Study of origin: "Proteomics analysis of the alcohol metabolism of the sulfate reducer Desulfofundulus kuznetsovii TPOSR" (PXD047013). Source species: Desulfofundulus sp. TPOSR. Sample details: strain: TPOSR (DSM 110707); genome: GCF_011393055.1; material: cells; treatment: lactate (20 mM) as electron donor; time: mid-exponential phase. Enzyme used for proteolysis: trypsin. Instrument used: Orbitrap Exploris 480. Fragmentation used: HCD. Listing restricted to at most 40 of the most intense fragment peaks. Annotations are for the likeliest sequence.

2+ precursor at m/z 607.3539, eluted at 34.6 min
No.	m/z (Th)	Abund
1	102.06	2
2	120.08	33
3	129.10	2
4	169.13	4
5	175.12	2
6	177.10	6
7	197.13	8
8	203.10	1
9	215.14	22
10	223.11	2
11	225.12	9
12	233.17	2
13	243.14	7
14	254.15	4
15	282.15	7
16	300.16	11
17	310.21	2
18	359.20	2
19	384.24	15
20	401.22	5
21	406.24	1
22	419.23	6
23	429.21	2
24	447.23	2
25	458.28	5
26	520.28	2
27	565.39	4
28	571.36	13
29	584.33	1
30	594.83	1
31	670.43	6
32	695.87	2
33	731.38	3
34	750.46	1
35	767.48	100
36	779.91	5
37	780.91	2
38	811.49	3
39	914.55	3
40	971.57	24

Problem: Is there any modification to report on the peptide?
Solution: No reportable modification.

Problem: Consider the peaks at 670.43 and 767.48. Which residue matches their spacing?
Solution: Subtraction gives 97.05, which matches the residue mass of proline (P) (97.05).

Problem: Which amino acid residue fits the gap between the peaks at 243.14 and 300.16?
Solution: The observed gap, 57.02, agrees with the residue mass of glycine (G), 57.02.

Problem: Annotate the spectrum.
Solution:
y2+ +PS	203.10
y3+ +R	359.20
y4+ +V	458.28
y5+ +L	571.36
y6+ +V	670.43
y7+ +P	767.48
y7++	384.24
y8+ +F	914.55
y9+ +G	971.57
b2+ +EI	243.14
b3+ +G	300.16
b4+ +F	447.23
y7-NH3+	750.46
b2-H2O+	225.12
b3-H2O+	282.15
b4-H2O+	429.21
a1+	102.06
a2+	215.14
a4+	419.23
PV-CO internal	169.13
PV internal	197.13
PVL internal	310.21
GFPV internal	401.22
PVLVR internal	565.39
immonium F	120.08

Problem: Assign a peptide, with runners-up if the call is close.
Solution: EIGFPVLVRPS - 99%

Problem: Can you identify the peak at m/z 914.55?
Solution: m/z 914.55 corresponds to y8+, i.e. the last 8 residues (FPVLVRPS), charge 1+.

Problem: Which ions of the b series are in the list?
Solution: b2, b3 and b4.

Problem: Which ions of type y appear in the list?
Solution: y2, y3, y4, y5, y6, y7, y8 and y9.

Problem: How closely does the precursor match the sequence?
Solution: The computed m/z is 607.3506; the error is therefore +5.4 ppm.